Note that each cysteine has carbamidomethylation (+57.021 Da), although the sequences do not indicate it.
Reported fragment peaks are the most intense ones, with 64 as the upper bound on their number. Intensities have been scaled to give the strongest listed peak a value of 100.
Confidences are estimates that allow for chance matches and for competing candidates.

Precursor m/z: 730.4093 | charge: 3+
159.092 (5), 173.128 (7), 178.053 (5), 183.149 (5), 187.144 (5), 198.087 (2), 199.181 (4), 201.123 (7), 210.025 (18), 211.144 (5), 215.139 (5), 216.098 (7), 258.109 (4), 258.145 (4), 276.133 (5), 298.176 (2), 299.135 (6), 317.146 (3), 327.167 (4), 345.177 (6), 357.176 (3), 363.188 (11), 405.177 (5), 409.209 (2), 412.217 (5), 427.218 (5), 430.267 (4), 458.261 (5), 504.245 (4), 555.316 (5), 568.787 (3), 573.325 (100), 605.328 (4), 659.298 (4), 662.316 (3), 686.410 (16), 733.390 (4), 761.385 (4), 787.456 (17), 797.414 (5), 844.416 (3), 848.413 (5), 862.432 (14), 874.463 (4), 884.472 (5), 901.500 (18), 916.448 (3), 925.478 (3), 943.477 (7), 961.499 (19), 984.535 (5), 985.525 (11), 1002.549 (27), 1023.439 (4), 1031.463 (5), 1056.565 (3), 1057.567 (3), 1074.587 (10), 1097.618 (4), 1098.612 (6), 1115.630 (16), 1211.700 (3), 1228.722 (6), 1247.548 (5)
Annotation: 363.188 [y3 +SEK], 573.325 [y5 +PL], 686.410 [y6 +I], 787.456 [y7 +T], 901.500 [y8 +N], 1002.549 [y9 +T], 1115.630 [y10 +I], 1228.722 [y11 +I], 201.123 [b2 +LS], 345.177 [b4 +SG], 458.261 [b5 +L], 605.328 [b6 +F], 733.390 [b7 +Q], 862.432 [b8 +E], 961.499 [b9 +V], 1074.587 [b10 +I], 258.145 [y2-H2O], 555.316 [y5-H2O], 884.472 [y8-NH3], 984.535 [y9-H2O], 985.525 [y9-NH3], 1097.618 [y10-H2O], 1098.612 [y10-NH3], 1211.700 [y11-NH3], 327.167 [b4-H2O], 844.416 [b8-H2O], 1056.565 [b10-H2O], 1057.567 [b10-NH3], 173.128 [a2], 430.267 [a5], 183.149 [int IP-CO], 187.144 [int IT-CO], 198.087 [int TN-H2O], 211.144 [int IP], 215.139 [int IT], 216.098 [int TN], 258.109 [int QE], 276.133 [int FQ], 298.176 [int PLS], 299.135 [int TNT-H2O], 317.146 [int TNT], 357.176 [int QEV], 405.177 [int FQE], 427.218 [int PLSE], 504.245 [int FQEV]
ID: LSSGLFQEVIITNTIPLSEK (99%)
PTMs: none
Precursor error: +3.2 ppm
Intensity explained: 81%
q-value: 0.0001
Residues whose order the peaks leave open: L1-S2, S3-G4, P16-L17, S18-K20

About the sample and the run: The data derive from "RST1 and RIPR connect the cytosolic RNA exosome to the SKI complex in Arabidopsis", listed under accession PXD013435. The specimen is from Arabidopsis thaliana. Sample conditions: strain: Col-0; material: flower buds. The proteins had been digested by trypsin. The instrument was Q Exactive.